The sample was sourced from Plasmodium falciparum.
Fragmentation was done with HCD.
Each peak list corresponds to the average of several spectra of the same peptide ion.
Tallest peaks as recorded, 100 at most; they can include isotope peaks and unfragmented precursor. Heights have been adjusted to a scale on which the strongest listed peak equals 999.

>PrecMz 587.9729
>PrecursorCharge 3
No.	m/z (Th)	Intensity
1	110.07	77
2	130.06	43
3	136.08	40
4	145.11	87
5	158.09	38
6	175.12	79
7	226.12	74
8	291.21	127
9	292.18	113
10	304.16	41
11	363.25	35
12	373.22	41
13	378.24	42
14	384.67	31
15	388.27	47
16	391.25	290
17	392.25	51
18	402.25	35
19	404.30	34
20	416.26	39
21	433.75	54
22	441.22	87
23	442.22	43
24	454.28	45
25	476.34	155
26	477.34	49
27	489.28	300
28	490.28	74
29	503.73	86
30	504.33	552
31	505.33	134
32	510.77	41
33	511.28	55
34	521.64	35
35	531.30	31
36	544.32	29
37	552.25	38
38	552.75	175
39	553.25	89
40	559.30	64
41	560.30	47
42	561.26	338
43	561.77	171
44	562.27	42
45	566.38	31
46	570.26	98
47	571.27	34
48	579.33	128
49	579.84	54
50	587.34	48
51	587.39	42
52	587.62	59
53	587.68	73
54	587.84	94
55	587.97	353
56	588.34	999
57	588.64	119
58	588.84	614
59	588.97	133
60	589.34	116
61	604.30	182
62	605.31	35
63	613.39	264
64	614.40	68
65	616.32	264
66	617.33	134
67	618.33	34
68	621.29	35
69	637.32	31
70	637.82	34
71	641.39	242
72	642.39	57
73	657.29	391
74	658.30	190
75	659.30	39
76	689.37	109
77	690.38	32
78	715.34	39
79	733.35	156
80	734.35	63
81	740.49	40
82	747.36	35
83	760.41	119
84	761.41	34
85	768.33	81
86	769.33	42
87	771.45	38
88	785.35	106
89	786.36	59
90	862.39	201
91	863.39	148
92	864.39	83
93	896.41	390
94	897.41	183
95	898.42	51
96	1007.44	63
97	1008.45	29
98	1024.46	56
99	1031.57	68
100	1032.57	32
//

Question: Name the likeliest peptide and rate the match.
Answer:
1) (itraq4)-FVLHPQYEDSNLR (confidence 99%)

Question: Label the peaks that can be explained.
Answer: 110.07 is immonium H | 136.08 is immonium Y | 145.11 is intact tag | 158.09 is y1-NH3 | 175.12 is y1 | 226.12 is int(PQ) | 292.18 is b1 | 363.25 is a2 | 391.25 is b2 | 392.25 is b2 isotope | 402.25 is y3 | 433.75 is b6^2+ | 476.34 is a3 | 477.34 is a3 isotope | 489.28 is y4 | 490.28 is y4 isotope | 503.73 is y8-H2O^2+ | 504.33 is b3 | 505.33 is b3 isotope | 552.75 is y9-NH3^2+ | 553.25 is y9-NH3^2+ isotope | 561.26 is y9^2+ | 561.77 is y9^2+ isotope | 562.27 is y9^2+ 2nd isotope | 587.97 is precursor^3+ | 604.30 is y5 | 605.31 is y5 isotope | 613.39 is a4 | 614.40 is a4 isotope | 637.32 is b9^2+ | 637.82 is b9^2+ isotope | 641.39 is b4 | 642.39 is b4 isotope | 715.34 is y6-H2O | 733.35 is y6 | 734.35 is y6 isotope | 896.41 is y7 | 897.41 is y7 isotope | 898.42 is y7 2nd isotope | 1007.44 is y8-NH3 | 1008.45 is y8-NH3 isotope | 1024.46 is y8

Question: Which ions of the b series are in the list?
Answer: b1, b2, b3, b4, b6 and b9.

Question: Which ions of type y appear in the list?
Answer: y1, y3, y4, y5, y6, y7, y8 and y9.

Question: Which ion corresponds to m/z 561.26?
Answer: What appears at m/z 561.26 is y9^2+, namely the last 9 residues (PQYEDSNLR), charge 2+.